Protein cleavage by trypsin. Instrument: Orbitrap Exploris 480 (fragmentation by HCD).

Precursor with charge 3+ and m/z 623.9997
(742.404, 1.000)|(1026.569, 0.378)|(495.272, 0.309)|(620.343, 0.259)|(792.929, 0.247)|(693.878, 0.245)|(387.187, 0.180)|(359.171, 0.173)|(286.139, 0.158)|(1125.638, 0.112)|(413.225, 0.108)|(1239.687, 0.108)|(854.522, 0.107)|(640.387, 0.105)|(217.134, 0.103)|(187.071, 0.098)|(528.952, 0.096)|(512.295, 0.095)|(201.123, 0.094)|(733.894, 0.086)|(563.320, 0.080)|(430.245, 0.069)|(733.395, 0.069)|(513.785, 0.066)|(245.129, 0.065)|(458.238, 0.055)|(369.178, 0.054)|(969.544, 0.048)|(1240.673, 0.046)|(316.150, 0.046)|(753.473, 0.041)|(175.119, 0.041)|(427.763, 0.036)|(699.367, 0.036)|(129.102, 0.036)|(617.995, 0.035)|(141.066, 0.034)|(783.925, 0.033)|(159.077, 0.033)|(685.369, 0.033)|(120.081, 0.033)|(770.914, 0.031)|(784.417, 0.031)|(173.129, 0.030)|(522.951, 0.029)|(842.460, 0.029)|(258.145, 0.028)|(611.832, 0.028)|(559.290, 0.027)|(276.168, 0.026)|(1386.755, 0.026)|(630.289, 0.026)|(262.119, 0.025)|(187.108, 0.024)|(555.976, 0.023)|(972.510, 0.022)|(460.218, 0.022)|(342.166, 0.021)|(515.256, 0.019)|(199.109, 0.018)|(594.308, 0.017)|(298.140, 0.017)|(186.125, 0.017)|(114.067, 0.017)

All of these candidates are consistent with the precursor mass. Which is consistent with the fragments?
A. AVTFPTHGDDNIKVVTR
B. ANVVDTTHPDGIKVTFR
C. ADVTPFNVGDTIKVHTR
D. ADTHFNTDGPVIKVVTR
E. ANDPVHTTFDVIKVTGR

C, i.e. ADVTPFNVGDTIKVHTR.

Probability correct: 99%
Peaks accounted for: 175.119 [y1 +R] | 276.168 [y2 +T] | 413.225 [y3 +H] | 512.295 [y4 +V] | 640.387 [y5 +K] | 753.473 [y6 +I] | 854.522 [y7 +T] | 427.763 [y7(2+)] | 969.544 [y8 +D] | 1026.569 [y9 +G] | 513.785 [y9(2+)] | 1125.638 [y10 +V] | 563.320 [y10(2+)] | 1239.687 [y11 +N] | 620.343 [y11(2+)] | 1386.755 [y12 +F] | 693.878 [y12(2+)] | 742.404 [y13(2+) +P] | 792.929 [y14(2+) +T] | 528.952 [y14(3+)] | 842.460 [y15(2+) +V] | 187.071 [b2 +AD] | 286.139 [b3 +V] | 387.187 [b4 +T] | 495.272 [y4-NH3] | 611.832 [y11-NH3(2+)] | 685.369 [y12-NH3(2+)] | 733.395 [y13-H2O(2+)] | 733.894 [y13-NH3(2+)] | 783.925 [y14-H2O(2+)] | 784.417 [y14-NH3(2+)] | 369.178 [b4-H2O] | 159.077 [a2] | 258.145 [a3] | 617.995 [parent-H2O(3+)] | 173.129 [internal VT-CO] | 199.109 [internal TP] | 201.123 [internal VT] | 217.134 [internal PF-CO] | 245.129 [internal PF] | 262.119 [internal FN] | 298.140 [internal DVT-H2O] | 316.150 [internal DVT] | 359.171 [internal PFN] | 458.238 [internal PFNV] | 460.218 [internal TPFN] | 630.289 [internal PFNVGD] | 120.081 [immonium F]